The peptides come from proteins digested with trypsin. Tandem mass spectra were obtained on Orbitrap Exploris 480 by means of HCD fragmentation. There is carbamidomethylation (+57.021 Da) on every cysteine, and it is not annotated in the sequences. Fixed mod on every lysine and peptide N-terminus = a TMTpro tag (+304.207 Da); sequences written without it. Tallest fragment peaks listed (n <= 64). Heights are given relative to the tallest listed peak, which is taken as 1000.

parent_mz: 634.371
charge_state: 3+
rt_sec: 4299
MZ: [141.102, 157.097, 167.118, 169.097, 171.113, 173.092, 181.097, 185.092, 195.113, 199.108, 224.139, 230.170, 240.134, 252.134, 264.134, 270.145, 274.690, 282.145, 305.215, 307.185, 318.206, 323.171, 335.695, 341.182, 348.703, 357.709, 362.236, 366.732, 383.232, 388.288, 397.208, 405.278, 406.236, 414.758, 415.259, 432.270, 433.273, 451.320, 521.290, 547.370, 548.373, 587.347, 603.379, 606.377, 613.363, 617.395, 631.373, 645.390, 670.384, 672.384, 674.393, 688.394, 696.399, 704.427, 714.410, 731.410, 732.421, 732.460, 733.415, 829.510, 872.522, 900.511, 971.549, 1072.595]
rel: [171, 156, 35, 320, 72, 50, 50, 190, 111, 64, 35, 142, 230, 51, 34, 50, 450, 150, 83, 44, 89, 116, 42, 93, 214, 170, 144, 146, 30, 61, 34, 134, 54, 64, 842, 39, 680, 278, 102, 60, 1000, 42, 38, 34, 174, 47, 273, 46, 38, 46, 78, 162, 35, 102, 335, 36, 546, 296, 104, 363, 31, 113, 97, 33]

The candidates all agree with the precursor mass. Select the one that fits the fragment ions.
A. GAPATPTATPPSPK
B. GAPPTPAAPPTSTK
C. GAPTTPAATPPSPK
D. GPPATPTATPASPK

Pick C, GAPTTPAATPPSPK.

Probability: 0.99
Annotation:
* 548.373 = y(2)
* 415.259 = y(5)++
* 433.273 = b(2)
* 732.421 = b(5)
* 274.690 = y(2)++
* 829.510 = y(5)
* 714.410 = b(5)-H2O
* 169.097 = int. AP
* 732.460 = y(4)
* 451.320 = y(1)
* 631.373 = b(4)
* 240.134 = int. PAA
* 185.092 = int. PS
* 613.363 = b(4)-H2O
* 141.102 = int. AP-CO
* 157.097 = int. PS-CO
* 282.145 = int. PPS
* 366.732 = y(4)++
* 362.236 = b(1)
* 405.278 = a(2)
* 900.511 = b(7)
* 195.113 = int. PP
* 704.427 = a(5)
* 971.549 = b(8)
* 341.182 = int. TPAA
* 318.206 = y(3)++
* 305.215 = cleaved tag
* 171.113 = int. PT-CO
* 199.108 = int. PT
* 252.134 = int. APT-H2O
* 173.092 = int. AT
* 270.145 = int. APT
* 181.097 = int. PT-H2O
* 617.395 = y(3)-H2O
* 603.379 = a(4)
* 167.118 = int. PP-CO
* 264.134 = int. PPS-H2O
* 397.208 = int. PTTP
* 1072.595 = b(9)
* 872.522 = a(7)